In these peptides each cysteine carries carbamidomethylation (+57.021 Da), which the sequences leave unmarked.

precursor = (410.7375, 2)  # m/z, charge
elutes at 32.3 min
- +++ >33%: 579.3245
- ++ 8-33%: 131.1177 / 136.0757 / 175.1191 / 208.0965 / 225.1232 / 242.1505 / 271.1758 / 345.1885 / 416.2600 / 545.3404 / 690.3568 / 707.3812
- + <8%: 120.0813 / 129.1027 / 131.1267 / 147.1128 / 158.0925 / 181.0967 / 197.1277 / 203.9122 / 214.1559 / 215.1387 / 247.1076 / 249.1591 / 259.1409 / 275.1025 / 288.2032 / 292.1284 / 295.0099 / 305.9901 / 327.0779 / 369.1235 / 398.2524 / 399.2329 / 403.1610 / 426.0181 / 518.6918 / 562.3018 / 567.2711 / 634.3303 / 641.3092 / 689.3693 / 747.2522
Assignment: LQYQLR 99%
Mods: none | Molecular formula: C37H61N11O10 | Precursor mass error: +0.2 ppm | Cleavages seen: 5 of 5 | Protein match: Golgi phosphoprotein 3-like (GOLPH3L, Q9H4A5) | Residues: 152-157 | Neutral mass: 819.460 Da
Fragment ions: y1 +R 175.1191, y2 +L 288.2032, y3 +Q 416.2600, y4 +Y 579.3245, y5 +Q 707.3812, b2 +LQ 242.1505, y1-NH3 158.0925, y2-NH3 271.1758, y3-H2O 398.2524, y3-NH3 399.2329, y4-NH3 562.3018, y5-NH3 690.3568, b2-NH3 225.1232, a2 214.1559, internal QY 292.1284, imm(Y) 136.0757

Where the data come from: Taxon: Homo sapiens. The proteins underwent trypsin digestion. Fragmentation was carried out by HCD.